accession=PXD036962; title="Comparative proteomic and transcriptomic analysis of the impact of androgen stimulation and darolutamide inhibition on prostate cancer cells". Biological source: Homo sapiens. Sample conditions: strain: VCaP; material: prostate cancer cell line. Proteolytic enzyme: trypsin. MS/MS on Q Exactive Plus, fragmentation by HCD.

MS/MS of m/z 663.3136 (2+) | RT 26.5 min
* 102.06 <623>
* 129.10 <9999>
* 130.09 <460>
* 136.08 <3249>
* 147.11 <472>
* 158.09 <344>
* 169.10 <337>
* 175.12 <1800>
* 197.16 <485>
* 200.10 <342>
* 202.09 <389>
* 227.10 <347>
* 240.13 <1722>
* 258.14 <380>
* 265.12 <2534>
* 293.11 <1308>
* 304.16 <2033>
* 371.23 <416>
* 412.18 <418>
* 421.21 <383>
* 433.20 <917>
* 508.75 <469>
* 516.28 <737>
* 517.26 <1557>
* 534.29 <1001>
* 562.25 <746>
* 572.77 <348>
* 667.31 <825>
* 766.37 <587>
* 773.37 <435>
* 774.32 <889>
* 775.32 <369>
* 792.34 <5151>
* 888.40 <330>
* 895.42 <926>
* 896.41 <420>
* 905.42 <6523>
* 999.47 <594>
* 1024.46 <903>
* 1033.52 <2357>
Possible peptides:
1) YEKLETEEER (confidence 0.99)
Molecular formula: C56H88N14O23
Calculated mass: 1324.6147 Da
Precursor error: -1.5 ppm
Protein match: Beta-adrenergic receptor kinase 1 (GRK2, P25098)
Position in protein: 92-101
Neutral mass: 1324.613 Da
Order not fixed by the main ion series: Y1-E2, E5-T6
Interpreted peaks: 102.06: Imm-E, 136.08: Imm-Y, 158.09: y_1-NH3, 175.12: y_1, 240.13: int. EK-H2O, 258.14: int. EK, 265.12: a_2, 293.11: b_2, 304.16: y_2, 371.23: int. EKL, 421.21: b_3, 433.20: y_3, 508.75: y_8-NH3 2+, 516.28: b_4-H2O, 517.26: y_8 2+, 534.29: b_4, 562.25: y_4, 572.77: y_9-H2O 2+, 774.32: y_6-H2O, 775.32: y_6-NH3, 792.34: y_6, 888.40: y_7-NH3, 905.42: y_7, 1033.52: y_8